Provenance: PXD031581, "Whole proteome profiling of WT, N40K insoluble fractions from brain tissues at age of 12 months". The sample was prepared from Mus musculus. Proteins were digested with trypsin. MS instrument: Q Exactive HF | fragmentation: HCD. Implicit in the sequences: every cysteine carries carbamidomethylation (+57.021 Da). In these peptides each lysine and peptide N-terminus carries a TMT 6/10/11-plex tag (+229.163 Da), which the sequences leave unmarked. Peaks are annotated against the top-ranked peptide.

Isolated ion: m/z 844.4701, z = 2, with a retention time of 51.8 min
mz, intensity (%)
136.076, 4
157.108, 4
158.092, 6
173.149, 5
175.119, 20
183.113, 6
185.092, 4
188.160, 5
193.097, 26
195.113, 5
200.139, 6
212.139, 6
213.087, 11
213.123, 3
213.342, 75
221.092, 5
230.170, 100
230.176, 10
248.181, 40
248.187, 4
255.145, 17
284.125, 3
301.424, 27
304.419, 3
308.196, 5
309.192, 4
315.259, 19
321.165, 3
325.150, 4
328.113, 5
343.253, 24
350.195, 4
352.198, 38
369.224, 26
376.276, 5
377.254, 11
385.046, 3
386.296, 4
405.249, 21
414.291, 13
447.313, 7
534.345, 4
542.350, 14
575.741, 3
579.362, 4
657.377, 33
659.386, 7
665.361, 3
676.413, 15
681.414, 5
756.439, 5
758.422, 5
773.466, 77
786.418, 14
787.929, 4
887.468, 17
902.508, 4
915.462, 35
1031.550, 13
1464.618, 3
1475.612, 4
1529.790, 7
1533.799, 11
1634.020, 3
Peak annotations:
y1 +R: 175.119
y3 +PP: 369.224
y5 +PL: 579.362
y6 +P: 676.413
y7 +P: 773.466
y8 +E: 902.508
y9 +E: 1031.550
b1 +L: 343.253
b2 +A: 414.291
b3 +Q: 542.350
b4 +D: 657.377
b5 +E: 786.418
b6 +E: 915.462
y1-18: 157.108
y1-17: 158.092
y2-17: 255.145
y3-17: 352.198
y6-17: 659.386
y7-17: 756.439
a1: 315.259
a2: 386.296
a5: 758.422
a6: 887.468
internal-PP: 195.113
internal-PPL: 308.196
internal-PPPL: 405.249
intact tag: 230.170
Possible peptides:
1) LAQDEEPPPLPPR	0.90
Molecular formula: C73[13C]4H123N18[15N]O23
Theoretical neutral mass: 1686.9144 Da
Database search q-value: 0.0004
Protein match: Spermatogenesis-associated protein 2-like protein (Spata2l, Q8BNN1)
Precursor neutral mass: 1686.926 Da
Order not fixed by the main ion series: P9-L10